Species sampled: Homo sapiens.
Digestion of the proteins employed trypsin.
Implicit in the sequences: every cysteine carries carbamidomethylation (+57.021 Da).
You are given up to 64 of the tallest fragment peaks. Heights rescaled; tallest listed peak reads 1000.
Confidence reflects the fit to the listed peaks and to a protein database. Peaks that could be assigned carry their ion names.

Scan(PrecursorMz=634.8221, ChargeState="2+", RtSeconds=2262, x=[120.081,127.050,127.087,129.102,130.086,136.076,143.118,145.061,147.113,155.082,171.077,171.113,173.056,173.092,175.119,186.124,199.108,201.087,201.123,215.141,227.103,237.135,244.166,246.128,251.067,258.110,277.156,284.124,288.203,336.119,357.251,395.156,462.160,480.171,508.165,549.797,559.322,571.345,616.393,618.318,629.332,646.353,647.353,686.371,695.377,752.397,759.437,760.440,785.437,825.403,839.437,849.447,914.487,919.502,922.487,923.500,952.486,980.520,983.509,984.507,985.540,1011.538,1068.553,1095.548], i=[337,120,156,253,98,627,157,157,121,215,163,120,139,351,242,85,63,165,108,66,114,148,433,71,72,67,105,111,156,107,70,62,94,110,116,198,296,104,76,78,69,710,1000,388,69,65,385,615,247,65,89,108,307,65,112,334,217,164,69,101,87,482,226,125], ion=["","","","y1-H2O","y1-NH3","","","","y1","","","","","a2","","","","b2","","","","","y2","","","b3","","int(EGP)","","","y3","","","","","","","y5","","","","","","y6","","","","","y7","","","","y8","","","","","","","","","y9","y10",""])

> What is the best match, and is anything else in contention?
1) AEGPEVDVN(deam)LPK	probable, 95%

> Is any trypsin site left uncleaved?
No.

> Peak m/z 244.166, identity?
m/z 244.166: y2, the last 2 residues (PK), charge 1+.

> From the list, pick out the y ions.
y1, y2, y3, y5, y6, y7, y8, y9 and y10.